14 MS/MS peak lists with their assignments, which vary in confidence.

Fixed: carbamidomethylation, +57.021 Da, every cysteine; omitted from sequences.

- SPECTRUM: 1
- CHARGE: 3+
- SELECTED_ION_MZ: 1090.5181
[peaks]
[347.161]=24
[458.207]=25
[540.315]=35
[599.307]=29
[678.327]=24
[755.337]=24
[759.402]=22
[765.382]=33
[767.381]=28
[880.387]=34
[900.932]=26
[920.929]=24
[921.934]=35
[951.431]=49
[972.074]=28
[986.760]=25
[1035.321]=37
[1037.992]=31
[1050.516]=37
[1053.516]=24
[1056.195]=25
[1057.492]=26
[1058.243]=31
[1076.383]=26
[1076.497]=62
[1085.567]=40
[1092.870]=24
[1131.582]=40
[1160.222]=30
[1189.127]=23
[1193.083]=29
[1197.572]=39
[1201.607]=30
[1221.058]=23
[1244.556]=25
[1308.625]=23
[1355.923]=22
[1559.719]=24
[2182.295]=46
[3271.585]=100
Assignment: AGFAQPSGLALASEEPWSCLFVADSESSTVR [60%] or something unlisted [40%]
Identified fragments:
y9	951.43
y11	1197.57
y10	1050.52
y8	880.39
y7	765.38
b5-NH3	458.21
y16^2+	920.93
y22^2+	1221.06

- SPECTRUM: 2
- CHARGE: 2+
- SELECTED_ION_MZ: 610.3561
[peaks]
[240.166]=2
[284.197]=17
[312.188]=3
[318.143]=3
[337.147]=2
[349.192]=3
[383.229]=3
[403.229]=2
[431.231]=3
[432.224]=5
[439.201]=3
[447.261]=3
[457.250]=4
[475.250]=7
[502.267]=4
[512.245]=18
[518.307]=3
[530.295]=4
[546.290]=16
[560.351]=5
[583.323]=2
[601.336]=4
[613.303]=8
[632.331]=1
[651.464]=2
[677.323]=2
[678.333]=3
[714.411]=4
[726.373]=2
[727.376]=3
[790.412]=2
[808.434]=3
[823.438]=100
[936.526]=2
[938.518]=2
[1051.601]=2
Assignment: GILLYGTKAQR [60%] or something unlisted [40%]
Identified fragments:
y7	823.44
b3	284.20
b5	560.35
internal LLYG	447.26
y8	936.53

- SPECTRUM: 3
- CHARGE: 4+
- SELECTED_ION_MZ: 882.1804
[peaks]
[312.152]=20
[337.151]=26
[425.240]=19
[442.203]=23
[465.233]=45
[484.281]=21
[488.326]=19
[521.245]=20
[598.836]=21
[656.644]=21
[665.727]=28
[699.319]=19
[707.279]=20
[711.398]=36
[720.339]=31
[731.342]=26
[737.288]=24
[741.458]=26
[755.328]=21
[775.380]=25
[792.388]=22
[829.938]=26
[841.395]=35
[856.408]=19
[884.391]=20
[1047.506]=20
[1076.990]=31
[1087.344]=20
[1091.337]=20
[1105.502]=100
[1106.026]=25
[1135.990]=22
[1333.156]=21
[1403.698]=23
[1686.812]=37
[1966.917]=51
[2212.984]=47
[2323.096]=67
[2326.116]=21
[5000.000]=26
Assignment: IDTYLNAALDLLGGEDGLCQYKCSDGSKPVPR [90%]
Error: +0.3 ppm; Protein match: Group XIIA secretory phospholipase A2 (Pla2g12a, Q9EPR2); Organism: Mus musculus; Order taken from the database: I1-N6, A7-L11, D16-L18, C19-Q20, Y21-R32
Identified fragments:
y20^2+	1105.50
y21	2323.10
y17	1966.92
y12^3+	465.23
y14^2+	841.40
y19^2+	1076.99
y26^2+	1403.70
b3-H2O	312.15
y18^3+	699.32

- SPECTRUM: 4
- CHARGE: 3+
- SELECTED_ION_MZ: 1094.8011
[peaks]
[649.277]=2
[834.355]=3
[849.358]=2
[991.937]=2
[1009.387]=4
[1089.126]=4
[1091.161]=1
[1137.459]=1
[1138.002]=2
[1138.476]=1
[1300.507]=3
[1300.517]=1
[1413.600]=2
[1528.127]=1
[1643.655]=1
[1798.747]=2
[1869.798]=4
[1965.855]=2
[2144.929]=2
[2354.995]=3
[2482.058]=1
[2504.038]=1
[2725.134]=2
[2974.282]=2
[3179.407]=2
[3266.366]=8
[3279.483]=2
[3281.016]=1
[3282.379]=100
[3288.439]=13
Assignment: NLNSENEQLQEHCAMAIYQCAEDEETR [90%]
Error: +4.7 ppm; Protein match: Outer dynein arm-docking complex subunit 2 (Odad2, B2RY50); Organism: Mus musculus; Order taken from the database: N1-L2, N3-E5, N6-E7, Q8-A14, A21-E22, D23-R27
Identified fragments:
parent	3282.38
parent-NH3^3+	1089.13
y8	1009.39
b16	1869.80
b14^2+	834.36
y10	1300.51
b17^2+	991.94
y22	2725.13
y7	849.36
b15	1798.75
b17-NH3	1965.86
y11	1413.60
y5	649.28
y25^2+	1528.13
y9	1137.46
y20	2482.06

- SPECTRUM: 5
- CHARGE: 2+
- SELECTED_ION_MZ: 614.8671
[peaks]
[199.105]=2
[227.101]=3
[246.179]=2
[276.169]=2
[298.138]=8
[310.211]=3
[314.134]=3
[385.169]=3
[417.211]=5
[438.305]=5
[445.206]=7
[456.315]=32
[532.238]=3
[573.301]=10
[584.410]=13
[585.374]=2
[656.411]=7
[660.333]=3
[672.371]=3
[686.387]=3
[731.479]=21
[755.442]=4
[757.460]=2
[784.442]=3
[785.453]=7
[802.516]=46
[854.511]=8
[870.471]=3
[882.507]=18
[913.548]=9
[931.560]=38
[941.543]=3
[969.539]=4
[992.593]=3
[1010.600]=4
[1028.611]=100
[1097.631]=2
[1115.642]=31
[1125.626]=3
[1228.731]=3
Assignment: ISPEAFKPLVK [99%]
Error: -2.5 ppm; Protein match: Decorin (Dcn, P28654); Organism: Mus musculus; Order taken from the database: V10-K11
Identified fragments:
y9	1028.61
y7	802.52
y8	931.56
y4	456.32
y10	1115.64
y6	731.48
y5	584.41
internal PEAFK	573.30
y8-H2O	913.55
internal PEA	298.14
internal PEAF	445.21
y4-H2O	438.31
y9-H2O	1010.60
internal SPEA	385.17
b8	870.47
internal SPE	314.13
internal PE	227.10
parent	1228.73
internal PLV	310.21
y2	246.18
y10-H2O	1097.63
internal FK	276.17

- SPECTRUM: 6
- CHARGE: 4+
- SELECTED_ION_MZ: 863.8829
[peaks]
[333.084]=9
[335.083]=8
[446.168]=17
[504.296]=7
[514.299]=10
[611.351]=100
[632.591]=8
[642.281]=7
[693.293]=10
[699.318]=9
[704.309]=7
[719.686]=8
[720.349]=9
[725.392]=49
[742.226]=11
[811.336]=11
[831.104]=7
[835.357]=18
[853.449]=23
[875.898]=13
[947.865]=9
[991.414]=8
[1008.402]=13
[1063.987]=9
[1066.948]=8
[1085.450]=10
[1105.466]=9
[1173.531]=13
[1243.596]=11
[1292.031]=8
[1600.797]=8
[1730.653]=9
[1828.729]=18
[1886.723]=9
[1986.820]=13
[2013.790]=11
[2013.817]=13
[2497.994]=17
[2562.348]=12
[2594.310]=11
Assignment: DGCLIVTCHSDGSHCQWPVSSDTQNPEPLR [90%]
Error: +1.3 ppm; Protein match: LLGL scribble cell polarity complex component 2 (Llgl2, Q3TJ91); Organism: Mus musculus; Order taken from the database: D1-C3, I5-W17, P18-V19, S20-T23, E27-R30
Identified fragments:
y5	611.35
y6	725.39
y7	853.45
b4	446.17
y11	1243.60
b17	2013.79
y4	514.30
b19^2+	1105.47
b3	333.08
y13^2+	720.35
b23-NH3^2+	1292.03

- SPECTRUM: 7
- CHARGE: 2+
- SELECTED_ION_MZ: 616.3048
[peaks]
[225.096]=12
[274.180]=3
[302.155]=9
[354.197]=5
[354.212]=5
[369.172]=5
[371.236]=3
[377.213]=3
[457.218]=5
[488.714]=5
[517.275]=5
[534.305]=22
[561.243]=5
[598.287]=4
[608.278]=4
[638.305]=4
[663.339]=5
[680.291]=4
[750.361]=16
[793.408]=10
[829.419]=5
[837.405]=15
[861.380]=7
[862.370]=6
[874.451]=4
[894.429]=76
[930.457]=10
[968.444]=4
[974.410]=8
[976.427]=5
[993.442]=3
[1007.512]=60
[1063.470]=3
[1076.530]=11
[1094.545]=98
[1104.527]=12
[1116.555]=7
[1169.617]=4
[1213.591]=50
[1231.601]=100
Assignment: HSLGSSEYPVR [99%]
Error: -3.5 ppm; Protein match: Galactokinase (Galk1, Q9R0N0); Organism: Mus musculus; Order taken from the database: P9-R11
Identified fragments:
parent	1231.60
y10	1094.55
y8	894.43
y9	1007.51
y4	534.31
y7	837.41
b2	225.10
y10-H2O	1076.53
b8	861.38
y5	663.34
y4-NH3	517.28
y3-NH3	354.21
b7-H2O	680.29
y3	371.24

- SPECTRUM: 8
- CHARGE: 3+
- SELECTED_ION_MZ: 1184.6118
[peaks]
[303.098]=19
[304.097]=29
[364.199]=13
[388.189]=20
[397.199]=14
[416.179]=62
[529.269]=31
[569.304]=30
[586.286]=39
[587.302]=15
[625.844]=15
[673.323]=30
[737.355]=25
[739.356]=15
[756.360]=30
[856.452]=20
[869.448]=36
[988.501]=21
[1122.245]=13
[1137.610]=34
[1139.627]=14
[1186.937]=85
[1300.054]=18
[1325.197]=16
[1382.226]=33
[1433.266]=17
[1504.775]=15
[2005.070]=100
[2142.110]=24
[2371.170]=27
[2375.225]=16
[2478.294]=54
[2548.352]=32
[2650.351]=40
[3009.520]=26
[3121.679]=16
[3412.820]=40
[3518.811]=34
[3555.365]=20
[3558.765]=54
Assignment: [Acetyl]-MELLGSTLTATYAH[Oxidation]PPPASASFLPAIGTITSSYK [80%] or something unlisted [20%]
Identified fragments:
y20	2005.07
b3	416.18
b5	586.29
b8-H2O	869.45
y11	1137.61
b4	529.27
b6	673.32
b7-H2O	756.36
y11^2+	569.30
b9	988.50
y8	856.45
a3	388.19
b2	303.10
y23-NH3	2375.23
y12^2+	625.84

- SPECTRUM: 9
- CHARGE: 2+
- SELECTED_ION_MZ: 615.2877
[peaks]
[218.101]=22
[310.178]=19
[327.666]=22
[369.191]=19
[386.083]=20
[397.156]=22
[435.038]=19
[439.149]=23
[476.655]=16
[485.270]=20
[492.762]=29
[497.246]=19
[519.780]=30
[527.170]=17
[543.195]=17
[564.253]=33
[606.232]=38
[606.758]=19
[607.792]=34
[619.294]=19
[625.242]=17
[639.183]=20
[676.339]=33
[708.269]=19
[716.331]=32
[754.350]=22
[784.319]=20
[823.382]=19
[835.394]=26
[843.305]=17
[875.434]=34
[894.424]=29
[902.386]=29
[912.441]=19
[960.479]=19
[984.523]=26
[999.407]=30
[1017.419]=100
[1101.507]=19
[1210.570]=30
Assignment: VLDGEDQYYK [90%]
Error: -0.3 ppm; Protein match: Myosin-IIIb (Myo3b, Q1EG27); Organism: Mus musculus; Order taken from the database: V1-L2, G4-E5, D6-Y8, Y9-K10
Identified fragments:
y8	1017.42
y5	716.33
y8-H2O	999.41
y7	902.39
y2	310.18

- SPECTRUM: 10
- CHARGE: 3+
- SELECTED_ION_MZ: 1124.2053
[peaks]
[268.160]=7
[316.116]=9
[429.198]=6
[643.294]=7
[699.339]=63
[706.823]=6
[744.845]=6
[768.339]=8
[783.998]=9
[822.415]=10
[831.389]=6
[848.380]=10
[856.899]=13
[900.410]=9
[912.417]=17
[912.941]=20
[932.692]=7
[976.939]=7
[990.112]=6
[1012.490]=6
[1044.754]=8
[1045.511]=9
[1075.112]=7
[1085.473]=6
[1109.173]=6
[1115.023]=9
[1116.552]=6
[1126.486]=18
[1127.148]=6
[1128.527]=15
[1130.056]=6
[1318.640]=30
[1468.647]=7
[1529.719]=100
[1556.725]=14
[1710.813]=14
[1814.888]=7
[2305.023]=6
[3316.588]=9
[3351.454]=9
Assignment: EDAITQQNTIQNEAATLPDPGTSYLPQDPSR [60%] or something unlisted [40%]
Identified fragments:
y14	1529.72
y6	699.34
b14	1556.73
b16-H2O	1710.81
b3	316.12
b8	900.41
y9-NH3	1045.51
b7-H2O	768.34
b13-NH3	1468.65
y17	1814.89
b4	429.20

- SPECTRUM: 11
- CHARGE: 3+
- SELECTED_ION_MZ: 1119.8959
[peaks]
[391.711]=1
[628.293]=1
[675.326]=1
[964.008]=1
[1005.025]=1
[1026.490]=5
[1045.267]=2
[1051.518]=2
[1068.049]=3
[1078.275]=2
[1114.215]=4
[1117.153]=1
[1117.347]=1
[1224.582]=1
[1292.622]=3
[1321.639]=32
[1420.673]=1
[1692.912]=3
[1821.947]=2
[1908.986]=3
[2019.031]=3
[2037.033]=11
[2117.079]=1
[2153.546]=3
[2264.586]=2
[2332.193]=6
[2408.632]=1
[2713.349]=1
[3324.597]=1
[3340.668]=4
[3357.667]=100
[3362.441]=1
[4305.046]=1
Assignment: SSIQQTPQNRPITQLESQPPTPPETEPNSR [60%] or something unlisted [40%]
Identified fragments:
parent	3357.67
y12	1321.64
b18	2037.03
b21	2332.19
y9	1026.49
parent-NH3^3+	1114.22
b15	1692.91
b18-H2O	2019.03
b17	1908.99
b16	1821.95
y24	2713.35
b19-NH3	2117.08
b6-NH3	628.29
y11	1224.58

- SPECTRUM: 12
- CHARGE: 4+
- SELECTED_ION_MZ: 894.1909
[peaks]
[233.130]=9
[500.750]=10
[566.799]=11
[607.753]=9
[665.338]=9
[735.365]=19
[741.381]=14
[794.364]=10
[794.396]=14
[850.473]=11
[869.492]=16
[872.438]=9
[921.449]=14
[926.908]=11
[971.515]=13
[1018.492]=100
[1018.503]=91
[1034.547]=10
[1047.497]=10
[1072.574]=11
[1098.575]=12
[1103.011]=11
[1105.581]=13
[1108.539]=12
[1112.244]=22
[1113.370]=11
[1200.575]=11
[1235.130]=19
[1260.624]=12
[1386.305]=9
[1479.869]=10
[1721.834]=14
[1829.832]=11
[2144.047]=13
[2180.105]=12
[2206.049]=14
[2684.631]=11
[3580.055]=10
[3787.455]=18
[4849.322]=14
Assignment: LPTLQSVETELCYNVHWAAETLPWAEEMKK [60%] or something unlisted [40%]
Identified fragments:
y8	1018.50
y6	735.37
y29-H2O^2+	1721.83
y7	921.45
b10	1098.58
b8-H2O	850.47
y8-H2O^2+	500.75

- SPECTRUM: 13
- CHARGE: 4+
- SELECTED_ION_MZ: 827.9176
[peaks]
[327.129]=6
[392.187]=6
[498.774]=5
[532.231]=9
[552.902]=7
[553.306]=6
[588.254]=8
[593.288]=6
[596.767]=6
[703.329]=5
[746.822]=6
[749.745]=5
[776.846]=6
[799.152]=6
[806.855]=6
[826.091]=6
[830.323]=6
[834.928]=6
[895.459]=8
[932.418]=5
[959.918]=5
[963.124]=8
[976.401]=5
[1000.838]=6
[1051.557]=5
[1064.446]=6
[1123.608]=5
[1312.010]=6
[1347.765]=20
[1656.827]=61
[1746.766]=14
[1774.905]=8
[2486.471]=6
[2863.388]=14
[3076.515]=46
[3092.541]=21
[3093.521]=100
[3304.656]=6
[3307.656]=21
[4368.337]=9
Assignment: SKPLLFRPIMELHPEDTLQMDSHMLDSK [60%] or something unlisted [40%]
Identified fragments:
y26	3093.52
y26-NH3	3076.52
y15	1746.77
y9^2+	532.23
y5	593.29
b19^2+	1123.61
y8	932.42
y12^2+	703.33

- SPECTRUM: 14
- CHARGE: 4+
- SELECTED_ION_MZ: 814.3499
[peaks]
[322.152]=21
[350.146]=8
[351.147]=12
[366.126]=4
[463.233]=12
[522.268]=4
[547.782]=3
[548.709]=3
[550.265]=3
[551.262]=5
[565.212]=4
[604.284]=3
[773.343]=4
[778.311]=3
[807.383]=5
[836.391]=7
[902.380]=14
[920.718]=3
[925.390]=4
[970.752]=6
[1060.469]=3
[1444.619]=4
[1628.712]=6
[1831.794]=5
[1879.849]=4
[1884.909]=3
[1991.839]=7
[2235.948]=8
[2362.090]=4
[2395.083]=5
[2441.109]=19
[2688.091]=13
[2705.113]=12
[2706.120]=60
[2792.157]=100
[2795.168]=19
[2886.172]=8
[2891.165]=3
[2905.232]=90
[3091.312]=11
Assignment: YWLSPDEEDKCCPSYLDNDRYNTWK [90%]
Error: -1.6 ppm; Protein match: Sperm microtubule inner protein 6 (SPMIP6, Q2MH31); Organism: Mus musculus; Order taken from the database: P5-D9, P13-K25
Identified fragments:
y22	2792.16
y23	2905.23
a2	322.15
y21^3+	902.38
y21-NH3	2688.09
b3	463.23
y21	2705.11
y24	3091.31
b2	350.15
y15	1991.84
y13^2+	836.39
y14	1831.79
y23-NH3^2+	1444.62
a4	522.27
y16^2+	1060.47
b4	550.27

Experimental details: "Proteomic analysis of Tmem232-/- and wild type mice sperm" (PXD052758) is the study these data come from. Species sampled: Mus musculus. Enzyme used for proteolysis: trypsin. Measurements were performed with timsTOF Pro as the instrument. These are deconvoluted peaks, so an ion of higher charge, the precursor included, can appear at its 1+ m/z.